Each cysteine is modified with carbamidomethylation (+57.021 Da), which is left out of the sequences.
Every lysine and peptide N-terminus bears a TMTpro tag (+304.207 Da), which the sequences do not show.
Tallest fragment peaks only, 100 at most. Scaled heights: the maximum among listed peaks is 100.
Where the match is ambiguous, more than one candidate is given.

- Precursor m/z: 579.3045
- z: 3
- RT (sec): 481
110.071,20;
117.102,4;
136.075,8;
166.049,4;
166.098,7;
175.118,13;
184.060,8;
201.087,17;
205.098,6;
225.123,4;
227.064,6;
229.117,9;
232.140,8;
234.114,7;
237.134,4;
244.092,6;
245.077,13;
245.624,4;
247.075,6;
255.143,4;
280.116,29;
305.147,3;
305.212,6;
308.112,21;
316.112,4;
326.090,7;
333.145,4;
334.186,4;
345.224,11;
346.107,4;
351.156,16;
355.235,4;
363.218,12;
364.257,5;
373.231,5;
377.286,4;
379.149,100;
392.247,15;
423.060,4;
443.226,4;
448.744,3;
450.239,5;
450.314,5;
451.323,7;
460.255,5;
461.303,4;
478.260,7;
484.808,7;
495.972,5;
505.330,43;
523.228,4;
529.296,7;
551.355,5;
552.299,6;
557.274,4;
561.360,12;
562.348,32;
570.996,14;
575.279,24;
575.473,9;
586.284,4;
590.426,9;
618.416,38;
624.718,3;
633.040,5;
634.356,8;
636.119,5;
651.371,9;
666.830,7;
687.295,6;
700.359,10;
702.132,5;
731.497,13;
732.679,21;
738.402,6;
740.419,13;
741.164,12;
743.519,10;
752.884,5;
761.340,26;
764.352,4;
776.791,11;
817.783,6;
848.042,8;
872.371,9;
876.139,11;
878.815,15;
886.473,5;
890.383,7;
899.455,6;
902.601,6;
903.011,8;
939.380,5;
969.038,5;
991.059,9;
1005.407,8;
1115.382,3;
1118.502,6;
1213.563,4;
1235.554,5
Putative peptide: SLIIDEGEDDLGR
Confidence: 99%
Alternative assignments: none
Precursor error: -2.5 ppm; Intensity explained: 27%; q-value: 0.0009; Protein: Copper chaperone for superoxide dismutase (CCS, O14618); Position in protein: 197-209; Organism: Homo sapiens; Precursor neutral mass: 1734.892 Da; Order not fixed by the main ion series: G7-E8
Fragment matches:
175.118  y1
232.140  y2
305.212  cleaved tag
316.112  int EGE
345.224  y3
392.247  b1
443.226  y4-NH3
460.255  y4
505.330  b2
557.274  y5-H2O
575.279  y5
590.426  a3
618.416  b3
687.295  y6-NH3
731.497  b4
761.340  y7
872.371  y8-H2O
890.383  y8
1005.407  y9
1118.502  y10
1213.563  y11-H2O

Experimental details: Organism: Homo sapiens. Conditions of this sample: run type: fraction series; material: spinal cord tissue; extract: high-pH reversed-phase peptide fraction; fraction: 43. Peptides were produced with trypsin as the protease. Peptides were fragmented with HCD and the spectra were recorded on Orbitrap Astral.